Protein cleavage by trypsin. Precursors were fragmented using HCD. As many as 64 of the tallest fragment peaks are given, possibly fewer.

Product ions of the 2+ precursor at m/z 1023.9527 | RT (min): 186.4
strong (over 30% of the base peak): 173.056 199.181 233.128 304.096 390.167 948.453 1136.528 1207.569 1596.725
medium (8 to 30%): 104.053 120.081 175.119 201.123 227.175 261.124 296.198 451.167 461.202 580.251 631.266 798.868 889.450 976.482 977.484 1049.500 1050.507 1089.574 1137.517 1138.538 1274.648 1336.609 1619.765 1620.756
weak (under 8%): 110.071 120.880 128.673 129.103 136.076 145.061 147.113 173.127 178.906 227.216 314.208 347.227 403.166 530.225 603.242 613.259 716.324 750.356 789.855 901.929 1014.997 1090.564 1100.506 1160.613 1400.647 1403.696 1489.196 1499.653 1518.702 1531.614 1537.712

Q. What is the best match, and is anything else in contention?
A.
* [Carbamyl]-EMFPYEASTPTGISASC[Carbamidomethyl]R [near certain]

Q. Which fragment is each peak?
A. M immonium = 104.053; F immonium = 120.081; Y immonium = 136.076; a1 = 145.061; b1 = 173.056; internal-IS-CO = 173.127; y1 = 175.119; internal-IS = 201.123; internal-PY-CO = 233.128; internal-PY = 261.124; b2 = 304.096; internal-PYE = 390.167; b3 = 451.167; internal-PYEA = 461.202; y5 = 580.251; y7 = 750.356; y15-H2O++ = 789.855; y15++ = 798.868; y9 = 948.453; y10 = 1049.500; y10 isotope = 1050.507; y11 = 1136.528; y12 = 1207.569; y13 = 1336.609; y15 = 1596.725

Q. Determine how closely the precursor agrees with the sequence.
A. Calc. m/z 1023.9484, error +4.2 ppm.

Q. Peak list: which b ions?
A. b1, b2 and b3.